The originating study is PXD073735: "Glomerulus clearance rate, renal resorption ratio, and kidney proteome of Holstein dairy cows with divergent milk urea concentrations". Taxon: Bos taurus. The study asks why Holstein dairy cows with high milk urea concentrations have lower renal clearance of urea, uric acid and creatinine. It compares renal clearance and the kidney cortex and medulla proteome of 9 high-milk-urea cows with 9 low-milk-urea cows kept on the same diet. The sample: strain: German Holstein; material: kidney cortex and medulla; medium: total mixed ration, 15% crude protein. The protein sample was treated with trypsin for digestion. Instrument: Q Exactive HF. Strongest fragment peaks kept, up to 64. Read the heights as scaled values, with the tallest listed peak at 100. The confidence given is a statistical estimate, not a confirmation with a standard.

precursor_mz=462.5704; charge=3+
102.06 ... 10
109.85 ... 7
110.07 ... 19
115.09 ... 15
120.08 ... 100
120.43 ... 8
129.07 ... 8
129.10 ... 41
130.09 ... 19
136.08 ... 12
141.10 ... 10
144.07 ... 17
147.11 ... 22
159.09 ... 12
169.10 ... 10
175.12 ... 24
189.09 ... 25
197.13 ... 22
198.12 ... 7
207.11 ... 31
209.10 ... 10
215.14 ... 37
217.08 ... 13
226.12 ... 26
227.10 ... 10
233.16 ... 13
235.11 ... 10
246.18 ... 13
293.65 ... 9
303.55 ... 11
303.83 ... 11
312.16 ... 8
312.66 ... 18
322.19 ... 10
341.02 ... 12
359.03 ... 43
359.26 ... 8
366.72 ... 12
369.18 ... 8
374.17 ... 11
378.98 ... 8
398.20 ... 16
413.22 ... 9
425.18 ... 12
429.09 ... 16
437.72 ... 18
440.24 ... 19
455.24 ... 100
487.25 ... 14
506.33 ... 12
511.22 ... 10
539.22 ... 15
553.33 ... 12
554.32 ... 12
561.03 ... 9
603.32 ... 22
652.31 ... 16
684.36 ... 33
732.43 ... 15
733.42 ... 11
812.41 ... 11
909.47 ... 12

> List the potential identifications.
#1 ELSFPQMLHQR (0.99)

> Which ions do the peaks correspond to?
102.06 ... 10 [a1+]
109.85 ... 7 [?]
110.07 ... 19 [H immonium]
115.09 ... 15 [?]
120.08 ... 100 [F immonium]
120.43 ... 8 [?]
129.07 ... 8 [?]
129.10 ... 41 [?]
130.09 ... 19 [?]
136.08 ... 12 [?]
141.10 ... 10 [?]
144.07 ... 17 [?]
147.11 ... 22 [?]
159.09 ... 12 [?]
169.10 ... 10 [?]
175.12 ... 24 [y1+]
189.09 ... 25 [?]
197.13 ... 22 [?]
198.12 ... 7 [?]
207.11 ... 31 [?]
209.10 ... 10 [?]
215.14 ... 37 [a2+]
217.08 ... 13 [?]
226.12 ... 26 [?]
227.10 ... 10 [?]
233.16 ... 13 [?]
235.11 ... 10 [?]
246.18 ... 13 [?]
293.65 ... 9 [?]
303.55 ... 11 [?]
303.83 ... 11 [?]
312.16 ... 8 [b3-H2O+]
312.66 ... 18 [?]
322.19 ... 10 [?]
341.02 ... 12 [?]
359.03 ... 43 [?]
359.26 ... 8 [?]
366.72 ... 12 [?]
369.18 ... 8 [?]
374.17 ... 11 [?]
378.98 ... 8 [?]
398.20 ... 16 [y6-NH3++]
413.22 ... 9 [?]
425.18 ... 12 [?]
429.09 ... 16 [?]
437.72 ... 18 [?]
440.24 ... 19 [y3+]
455.24 ... 100 [y7++]
487.25 ... 14 [?]
506.33 ... 12 [?]
511.22 ... 10 [?]
539.22 ... 15 [?]
553.33 ... 12 [?]
554.32 ... 12 [?]
561.03 ... 9 [?]
603.32 ... 22 [?]
652.31 ... 16 [?]
684.36 ... 33 [y5+]
732.43 ... 15 [?]
733.42 ... 11 [?]
812.41 ... 11 [y6+]
909.47 ... 12 [y7+]
Apparently also in the isolation window: DTAHNLPEFIVK/3 at m/z 461.91, with 147.11 (y1+), 217.08 (b2+), 246.18 (y2+), 359.26 (y3+), 425.18 (b4+), 506.33 (y4+), 539.22 (b5+), 732.43 (y6+)